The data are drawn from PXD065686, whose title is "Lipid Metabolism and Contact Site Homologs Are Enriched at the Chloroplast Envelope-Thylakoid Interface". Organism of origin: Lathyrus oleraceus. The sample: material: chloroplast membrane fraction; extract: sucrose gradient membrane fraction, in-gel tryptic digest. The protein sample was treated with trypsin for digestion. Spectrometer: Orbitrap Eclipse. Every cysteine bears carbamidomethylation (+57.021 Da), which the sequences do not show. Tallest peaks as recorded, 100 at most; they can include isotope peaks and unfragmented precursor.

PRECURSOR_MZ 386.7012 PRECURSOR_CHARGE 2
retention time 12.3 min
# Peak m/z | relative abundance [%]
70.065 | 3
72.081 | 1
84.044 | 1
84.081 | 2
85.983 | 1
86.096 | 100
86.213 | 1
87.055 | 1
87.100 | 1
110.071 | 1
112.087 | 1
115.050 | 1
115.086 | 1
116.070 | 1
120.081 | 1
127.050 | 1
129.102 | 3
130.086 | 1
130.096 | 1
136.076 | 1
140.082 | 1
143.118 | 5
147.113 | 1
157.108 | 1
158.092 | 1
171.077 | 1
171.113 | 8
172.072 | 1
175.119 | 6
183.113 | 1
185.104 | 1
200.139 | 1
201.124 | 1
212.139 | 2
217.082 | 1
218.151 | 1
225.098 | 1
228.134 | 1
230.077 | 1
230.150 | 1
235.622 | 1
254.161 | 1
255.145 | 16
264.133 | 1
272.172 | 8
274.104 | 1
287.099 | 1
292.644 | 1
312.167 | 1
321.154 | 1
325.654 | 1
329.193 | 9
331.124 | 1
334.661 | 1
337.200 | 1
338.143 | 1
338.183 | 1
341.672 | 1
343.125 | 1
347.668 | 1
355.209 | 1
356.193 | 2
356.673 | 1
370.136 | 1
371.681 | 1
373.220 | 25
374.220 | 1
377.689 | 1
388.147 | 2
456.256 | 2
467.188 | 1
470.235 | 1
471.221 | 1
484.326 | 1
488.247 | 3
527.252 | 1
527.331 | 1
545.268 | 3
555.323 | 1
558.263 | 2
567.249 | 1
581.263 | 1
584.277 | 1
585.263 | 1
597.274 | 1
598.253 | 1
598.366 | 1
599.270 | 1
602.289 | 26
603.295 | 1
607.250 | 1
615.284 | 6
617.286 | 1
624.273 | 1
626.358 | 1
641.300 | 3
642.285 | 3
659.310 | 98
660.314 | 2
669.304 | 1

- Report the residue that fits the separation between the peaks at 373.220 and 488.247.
  Between the peaks lies a gap of 115.027, matching aspartate (D), for which the residue mass is 115.027.

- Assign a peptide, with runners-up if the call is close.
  {"IGGGDTPR": "99%"}

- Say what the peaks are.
  175.119 y1+, 272.172 y2+, 373.220 y3+, 488.247 y4+, 545.268 y5+, 602.289 y6+, 659.310 y7+, 171.113 b2+, 228.134 b3+, 157.108 y1-H2O+, 158.092 y1-NH3+, 254.161 y2-H2O+, 255.145 y2-NH3+, 355.209 y3-H2O+, 356.193 y3-NH3+, 470.235 y4-H2O+, 471.221 y4-NH3+, 235.622 y4-H2O++, 527.252 y5-H2O+, 264.133 y5-H2O++, 584.277 y6-H2O+, 585.263 y6-NH3+, 292.644 y6-H2O++, 641.300 y7-H2O+, 642.285 y7-NH3+, 321.154 y7-H2O++, 143.118 a2+, 200.139 a3+, 87.055 int(GG-CO), 115.050 int(GG), 172.072 int(GGG), 217.082 int(DT), 230.077 int(GGD), 274.104 int(GDT), 287.099 int(GGGD), 331.124 int(GGDT), 70.065 P immonium, 86.096 L/I immonium, 112.087 R-NH3 immonium, 87.100 L/I immonium isotope, 374.220 y3+ isotope, 603.295 y6+ isotope, 660.314 y7+ isotope

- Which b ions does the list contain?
  b2 and b3.

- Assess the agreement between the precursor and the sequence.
  Against the calculated m/z of 386.7010, the error is +0.4 ppm.

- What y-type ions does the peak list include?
  y1, y2, y3, y4, y5, y6 and y7.

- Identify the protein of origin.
  peptidylprolyl isomerase (KIW84_070097, A0A9D4ZTX9, Pisum sativum), residues 145 to 152.